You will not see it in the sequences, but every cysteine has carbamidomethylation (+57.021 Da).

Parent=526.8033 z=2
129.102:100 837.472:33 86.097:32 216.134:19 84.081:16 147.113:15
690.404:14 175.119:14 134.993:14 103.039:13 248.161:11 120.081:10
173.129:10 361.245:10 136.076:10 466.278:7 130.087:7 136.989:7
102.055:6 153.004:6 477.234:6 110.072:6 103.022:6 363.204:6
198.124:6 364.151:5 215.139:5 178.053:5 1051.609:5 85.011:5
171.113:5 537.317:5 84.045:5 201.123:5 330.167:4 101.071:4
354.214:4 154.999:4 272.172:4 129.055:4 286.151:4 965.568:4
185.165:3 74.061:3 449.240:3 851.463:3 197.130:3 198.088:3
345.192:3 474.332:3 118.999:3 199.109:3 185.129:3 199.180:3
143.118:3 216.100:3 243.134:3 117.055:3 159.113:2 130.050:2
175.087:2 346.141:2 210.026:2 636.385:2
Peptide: SKFSEILTK (99%)
Formula: C48H81N11O15
Precursor mass error: +0.7 ppm
Share of listed intensity explained: 62%
Backbone bonds with an ion: 7 of 8
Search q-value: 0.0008
From protein: Ribosomal RNA-processing protein 12 (RRP12, Q12754)
Protein positions: 105-113
Neutral mass: 1051.592 Da
Peak annotations: 147.113 is y1, 248.161 is y2, 361.245 is y3, 474.332 is y4, 690.404 is y6, 837.472 is y7, 965.568 is y8, 216.134 is b2, 363.204 is b3, 129.102 is y1-H2O, 130.087 is y1-NH3, 198.124 is b2-H2O, 199.109 is b2-NH3, 345.192 is b3-H2O, 330.167 is int SEI, 346.141 is int FSE-H2O, 364.151 is int FSE, 477.234 is int FSEI, 74.061 is imm(T), 84.045 is imm(E-H2O), 84.081 is imm(K-NH3), 86.097 is imm(L/I), 102.055 is imm(E), 120.081 is imm(F)

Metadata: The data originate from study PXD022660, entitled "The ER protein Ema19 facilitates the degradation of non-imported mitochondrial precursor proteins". The study covers Chlamydomonas reinhardtii and Saccharomyces cerevisiae. Recorded for this sample: material: cell lysate; medium: full medium with 2% glucose; extract: GFP-Trap co-immunoprecipitation, on-bead tryptic digest. Digestion was done with trypsin. The peptides were measured on Q Exactive HF. The peak lists were processed by MaxQuant, which moves fragments of known charge to their 1+ m/z.